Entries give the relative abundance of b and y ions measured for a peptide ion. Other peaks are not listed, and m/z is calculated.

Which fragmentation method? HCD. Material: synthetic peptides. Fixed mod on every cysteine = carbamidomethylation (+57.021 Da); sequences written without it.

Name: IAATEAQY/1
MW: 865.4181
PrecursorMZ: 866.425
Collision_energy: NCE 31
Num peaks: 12
182.081 11 y1
185.128 100 b2
256.166 80 b3
310.140 58 y2
357.213 47 b4
381.177 29 y3
486.256 55 b5
510.219 5 y4
557.293 30 b6
611.267 4 y5
682.304 2 y6
685.352 12 b7

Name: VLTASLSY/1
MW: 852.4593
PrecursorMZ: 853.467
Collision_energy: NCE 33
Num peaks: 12
182.081 14 y1
213.160 100 b2
269.113 79 y2
314.207 74 b3
382.197 11 y3
385.245 23 b4
469.229 6 y4
472.277 47 b5
540.266 3 y5
585.361 10 b6
641.314 5 y6
672.393 9 b7

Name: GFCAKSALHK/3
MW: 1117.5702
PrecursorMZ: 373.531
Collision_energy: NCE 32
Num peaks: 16
147.113 88 y1
205.097 23 b2
234.650 2 y4++
278.166 5 y5++
284.172 90 y2
342.214 13 y6++
365.128 10 b3
377.732 19 y7++
397.256 21 y3
457.747 91 y8++
468.293 19 y4
531.282 7 y9++
555.325 100 y5
683.420 46 y6
754.457 21 y7
835.413 2 b8